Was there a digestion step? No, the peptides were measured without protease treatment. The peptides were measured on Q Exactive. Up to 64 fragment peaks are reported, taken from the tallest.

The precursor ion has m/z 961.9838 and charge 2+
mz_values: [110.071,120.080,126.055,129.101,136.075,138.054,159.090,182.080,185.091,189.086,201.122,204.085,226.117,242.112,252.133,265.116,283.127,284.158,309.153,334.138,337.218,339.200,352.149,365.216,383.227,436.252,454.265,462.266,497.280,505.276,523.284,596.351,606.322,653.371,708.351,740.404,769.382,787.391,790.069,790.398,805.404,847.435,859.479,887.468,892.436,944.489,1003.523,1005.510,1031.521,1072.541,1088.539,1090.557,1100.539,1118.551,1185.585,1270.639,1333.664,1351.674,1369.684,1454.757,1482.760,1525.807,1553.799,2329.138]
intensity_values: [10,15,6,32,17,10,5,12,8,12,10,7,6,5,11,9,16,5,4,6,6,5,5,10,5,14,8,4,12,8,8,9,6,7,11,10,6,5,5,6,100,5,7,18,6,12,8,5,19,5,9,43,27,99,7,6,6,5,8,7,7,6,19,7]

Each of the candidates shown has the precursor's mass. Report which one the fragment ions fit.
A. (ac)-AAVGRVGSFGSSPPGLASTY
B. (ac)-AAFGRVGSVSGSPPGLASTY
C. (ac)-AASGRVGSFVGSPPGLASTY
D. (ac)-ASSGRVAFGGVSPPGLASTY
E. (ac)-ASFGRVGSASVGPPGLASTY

A. Count the b and y ions that match: 18 for A, 12 for B, 11 for C, 10 for D and 8 for E.

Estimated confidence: firm, 99%
Fragment annotation: 120.080 (imm(F)), 136.075 (imm(Y)), 182.080 (y1), 185.091 (b2), 189.086 (int ST), 252.133 (int PPG), 265.116 (y2-H2O), 283.127 (y2), 284.158 (b3), 339.200 (int PGLA), 352.149 (y3-H2O), 365.216 (int PPGL), 436.252 (int PPGLA), 497.280 (b5), 523.284 (int PPGLAS), 596.351 (b6), 653.371 (b7), 708.351 (y7), 740.404 (b8), 787.391 (y8-H2O), 805.404 (y8), 859.479 (a9), 887.468 (b9), 892.436 (y9), 944.489 (b10), 1003.523 (a11), 1031.521 (b11), 1090.557 (a12), 1100.539 (b12-H2O), 1118.551 (b12), 1351.674 (b15-H2O), 1369.684 (b15), 1482.760 (b16), 1525.807 (a17), 1553.799 (b17)